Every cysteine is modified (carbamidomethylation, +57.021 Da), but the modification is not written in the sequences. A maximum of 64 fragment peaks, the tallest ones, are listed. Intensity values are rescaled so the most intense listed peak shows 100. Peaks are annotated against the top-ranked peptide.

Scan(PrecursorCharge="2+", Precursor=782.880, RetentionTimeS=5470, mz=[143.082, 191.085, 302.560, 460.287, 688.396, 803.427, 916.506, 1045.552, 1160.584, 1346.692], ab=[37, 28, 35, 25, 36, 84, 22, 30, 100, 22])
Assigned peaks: a2 = 191.085; y4 = 460.287; y6 = 688.396; y7 = 803.427; y8 = 916.506; y9 = 1045.552; y10 = 1160.584; y12 = 1346.692
Proposed peptide: SMSVDEIDLDTALR [confident]
PTMs: none
Elemental formula: C64H109N17O26S
Matched intensity: 83%
Order not fixed by the main ion series: S1-M2, S3-V4, L9-D10, T11-R14

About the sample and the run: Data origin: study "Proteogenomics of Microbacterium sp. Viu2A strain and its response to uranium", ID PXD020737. Sample origin: Microbacterium sp. Experimental condition: strain: Viu2A. Peptides were produced with trypsin as the protease. Mass spectrometer: Q Exactive HF.